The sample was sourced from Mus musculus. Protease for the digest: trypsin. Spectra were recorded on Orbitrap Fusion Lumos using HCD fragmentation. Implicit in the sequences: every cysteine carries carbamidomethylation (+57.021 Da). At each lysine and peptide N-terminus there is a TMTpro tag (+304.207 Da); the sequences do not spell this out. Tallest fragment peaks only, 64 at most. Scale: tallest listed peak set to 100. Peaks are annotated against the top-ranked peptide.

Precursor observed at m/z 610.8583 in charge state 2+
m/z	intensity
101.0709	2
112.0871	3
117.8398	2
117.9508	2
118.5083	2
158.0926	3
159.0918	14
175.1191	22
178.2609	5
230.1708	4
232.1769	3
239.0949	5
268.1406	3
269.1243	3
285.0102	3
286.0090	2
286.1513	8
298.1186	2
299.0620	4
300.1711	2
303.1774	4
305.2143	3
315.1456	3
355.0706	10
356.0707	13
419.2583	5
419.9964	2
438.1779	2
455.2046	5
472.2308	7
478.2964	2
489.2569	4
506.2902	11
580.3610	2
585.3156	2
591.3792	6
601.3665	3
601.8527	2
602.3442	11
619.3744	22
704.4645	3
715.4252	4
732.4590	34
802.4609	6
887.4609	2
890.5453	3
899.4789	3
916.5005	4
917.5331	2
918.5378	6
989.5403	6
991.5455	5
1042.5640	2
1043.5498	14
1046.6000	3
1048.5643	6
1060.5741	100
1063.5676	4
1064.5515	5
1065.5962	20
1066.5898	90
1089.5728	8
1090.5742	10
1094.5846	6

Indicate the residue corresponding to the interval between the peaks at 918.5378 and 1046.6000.
Spacing 128.0622 -> glutamine (Q), residue mass 128.0586.

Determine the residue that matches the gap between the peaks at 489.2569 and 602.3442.
A gap of 113.0873 fits leucine or isoleucine (L/I), residue mass 113.0841.

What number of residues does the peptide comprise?
The peptide has 7 residues.

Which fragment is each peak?
- 175.12: y1 +R
- 303.18: y2 +Q
- 489.26: y3 +W
- 602.34: y4 +L
- 715.43: y5 +I
- 802.46: y6 +S
- 419.26: b1 +N
- 506.29: b2 +S
- 619.37: b3 +I
- 732.46: b4 +L
- 918.54: b5 +W
- 1046.60: b6 +Q
- 158.09: y1-NH3
- 286.15: y2-NH3
- 472.23: y3-NH3
- 585.32: y4-NH3
- 601.37: b3-H2O
- 478.30: a2
- 591.38: a3
- 704.46: a4
- 890.55: a5
- 601.85: p-H2O^2
- 101.07: imm. Q
- 112.09: imm. R-NH3
- 159.09: imm. W
- 305.21: tag ion

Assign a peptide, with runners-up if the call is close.
NSILWQR 99%

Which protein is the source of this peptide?
Titin (Ttn, A2ASS6), residues 29588 to 29594.

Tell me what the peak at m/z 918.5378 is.
Ion b5 is the peak at m/z 918.5378: the first 5 residues (NSILW), charge 1+.

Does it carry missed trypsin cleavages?
None present.